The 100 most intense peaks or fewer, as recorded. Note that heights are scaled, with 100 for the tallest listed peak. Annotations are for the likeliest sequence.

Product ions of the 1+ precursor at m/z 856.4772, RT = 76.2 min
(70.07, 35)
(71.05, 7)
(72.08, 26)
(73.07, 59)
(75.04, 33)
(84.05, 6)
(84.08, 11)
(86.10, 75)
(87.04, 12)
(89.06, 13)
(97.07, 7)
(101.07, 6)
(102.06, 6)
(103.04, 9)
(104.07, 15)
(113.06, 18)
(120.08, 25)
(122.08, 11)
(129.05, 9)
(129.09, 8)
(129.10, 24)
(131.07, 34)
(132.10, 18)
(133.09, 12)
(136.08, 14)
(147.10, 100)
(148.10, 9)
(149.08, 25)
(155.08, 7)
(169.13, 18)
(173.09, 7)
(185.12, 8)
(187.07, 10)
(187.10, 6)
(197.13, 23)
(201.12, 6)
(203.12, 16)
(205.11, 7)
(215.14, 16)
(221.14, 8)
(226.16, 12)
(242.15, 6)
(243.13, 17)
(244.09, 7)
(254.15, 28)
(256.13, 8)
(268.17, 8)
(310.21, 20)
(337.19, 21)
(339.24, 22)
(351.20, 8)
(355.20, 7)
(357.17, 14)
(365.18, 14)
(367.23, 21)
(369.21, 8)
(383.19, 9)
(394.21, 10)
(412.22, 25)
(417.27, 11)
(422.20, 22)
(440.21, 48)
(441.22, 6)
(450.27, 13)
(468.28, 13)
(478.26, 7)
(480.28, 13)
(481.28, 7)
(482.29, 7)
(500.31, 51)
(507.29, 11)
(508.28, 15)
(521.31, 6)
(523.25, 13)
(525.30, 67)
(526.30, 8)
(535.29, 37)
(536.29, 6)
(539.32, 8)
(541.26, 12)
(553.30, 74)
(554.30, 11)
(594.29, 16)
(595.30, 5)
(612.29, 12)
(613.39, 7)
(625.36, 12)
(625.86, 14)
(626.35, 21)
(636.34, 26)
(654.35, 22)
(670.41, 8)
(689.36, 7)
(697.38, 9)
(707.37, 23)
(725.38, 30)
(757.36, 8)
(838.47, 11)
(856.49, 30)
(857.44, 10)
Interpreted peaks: 70.07: imm(P), 72.08: imm(V), 84.05: imm(E-H2O), 86.10: imm(L/I), 102.06: imm(E), 132.10: y1, 187.07: b2, 244.09: b3, 254.15: internal GPV, 310.21: internal PVI, 367.23: internal GPVI, 383.19: internal EGPV, 412.22: a5, 417.27: y4, 422.20: b5-H2O, 440.21: b5, 441.22: b5 13C, 482.29: internal PVITA, 525.30: a6, 526.30: a6 13C, 535.29: b6-H2O, 536.29: b6-H2O 13C, 553.30: b6, 554.30: b6 13C, 613.39: y6, 626.35: a7, 636.34: b7-H2O, 654.35: b7, 670.41: y7, 707.37: b8-H2O, 725.38: b8, 838.47: prec-H2O
Best hit: GEGPVITAL [99%]
Modifications: none; Molecular formula: C38H65N9O13; Monoisotopic mass: 855.4702 Da; Bonds covered: 6 of 8; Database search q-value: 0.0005; Protein match: Lon protease homolog, mitochondrial (LONP1, P36776); Location: 104-112; Taxon: Homo sapiens; Measured neutral mass: 855.470 Da

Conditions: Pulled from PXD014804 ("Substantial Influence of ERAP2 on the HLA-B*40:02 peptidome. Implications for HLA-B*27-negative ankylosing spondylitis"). Source organism: Homo sapiens. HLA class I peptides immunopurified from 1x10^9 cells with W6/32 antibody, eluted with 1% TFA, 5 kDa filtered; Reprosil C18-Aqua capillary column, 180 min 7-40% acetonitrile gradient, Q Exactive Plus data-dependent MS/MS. Conditions of this sample: strain: HMy2.C1R transfected with HLA-B*40:02; material: B lymphoblastoid cells; extract: HLA class I-bound peptides (W6/32 immunoaffinity, acid elution). The samples were not digested with a protease. Acquired with HCD fragmentation.